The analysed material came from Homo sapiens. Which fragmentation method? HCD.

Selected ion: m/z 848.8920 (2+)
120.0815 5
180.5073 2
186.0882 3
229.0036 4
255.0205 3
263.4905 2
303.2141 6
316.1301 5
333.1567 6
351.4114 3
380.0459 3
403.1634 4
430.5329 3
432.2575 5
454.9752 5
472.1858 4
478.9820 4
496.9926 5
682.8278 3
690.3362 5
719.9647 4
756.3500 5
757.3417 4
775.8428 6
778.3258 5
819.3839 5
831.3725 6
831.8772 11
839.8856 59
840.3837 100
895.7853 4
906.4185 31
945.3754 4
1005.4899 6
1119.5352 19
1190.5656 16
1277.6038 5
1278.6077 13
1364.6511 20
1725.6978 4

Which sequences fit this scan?
QGFSSANVSEEEERK
Assignment confidence: 0.99

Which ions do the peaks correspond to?
Imm-F at 120.0815; b2 at 186.0882; y2 at 303.2141; b3-NH3 at 316.1301; b3 at 333.1567; b4-NH3 at 403.1634; y3 at 432.2575; y12^2 at 682.8278; y5 at 690.3362; y13^2 at 756.3500; b14^2 at 775.8428; y6 at 819.3839; precursor-H2O^2 at 839.8856; precursor-NH3^2 at 840.3837; y7 at 906.4185; y8 at 1005.4899; y9 at 1119.5352; y10 at 1190.5656; y11 at 1277.6038; y12 at 1364.6511

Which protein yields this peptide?
Uncharacterized protein C19orf44 (C19orf44, Q9H6X5), residues 236 to 250.

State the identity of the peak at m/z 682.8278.
The peak at m/z 682.8278 is y12^2: the last 12 residues (SSANVSEEEERK), charge 2+.